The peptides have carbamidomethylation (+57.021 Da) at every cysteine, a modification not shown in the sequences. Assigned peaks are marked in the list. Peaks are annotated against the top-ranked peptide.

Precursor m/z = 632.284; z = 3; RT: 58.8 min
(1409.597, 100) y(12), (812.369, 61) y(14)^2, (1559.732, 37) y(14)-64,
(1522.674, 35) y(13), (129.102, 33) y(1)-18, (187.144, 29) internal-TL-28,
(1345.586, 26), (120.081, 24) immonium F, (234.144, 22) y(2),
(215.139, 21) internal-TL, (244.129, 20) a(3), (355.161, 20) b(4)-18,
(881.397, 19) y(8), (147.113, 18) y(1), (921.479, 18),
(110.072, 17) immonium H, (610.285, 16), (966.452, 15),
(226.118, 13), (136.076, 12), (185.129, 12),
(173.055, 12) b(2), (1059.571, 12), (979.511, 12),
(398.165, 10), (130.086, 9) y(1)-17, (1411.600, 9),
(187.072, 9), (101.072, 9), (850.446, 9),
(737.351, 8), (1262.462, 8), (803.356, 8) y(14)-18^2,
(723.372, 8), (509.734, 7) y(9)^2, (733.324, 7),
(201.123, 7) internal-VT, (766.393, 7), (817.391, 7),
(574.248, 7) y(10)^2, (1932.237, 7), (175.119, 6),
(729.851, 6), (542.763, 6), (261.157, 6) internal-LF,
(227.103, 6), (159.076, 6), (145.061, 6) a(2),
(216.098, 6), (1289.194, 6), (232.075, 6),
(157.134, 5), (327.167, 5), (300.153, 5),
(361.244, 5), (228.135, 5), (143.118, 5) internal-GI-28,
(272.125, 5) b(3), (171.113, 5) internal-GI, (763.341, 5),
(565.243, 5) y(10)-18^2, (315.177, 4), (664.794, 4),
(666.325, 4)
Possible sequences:
  N[Deamidated]GVTLFDEHSNEM[Oxidation]GISK: 95%
Modified residues: deamidation on N1 and oxidation on M13
Elemental formula: C79H123N21O31S
Monoisotopic mass: 1893.8415 Da
Cleavages seen: 9 of 16
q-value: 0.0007
From protein: Sideroflexin-1-3 (Sfxn1-3, Q9VN13)
Protein positions: 202-218
Taxon: Drosophila melanogaster

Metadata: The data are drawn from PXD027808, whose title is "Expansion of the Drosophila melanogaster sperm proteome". Material from Drosophila melanogaster was analysed. Proteolysis was carried out with trypsin. Measurements were performed with Q Exactive as the instrument.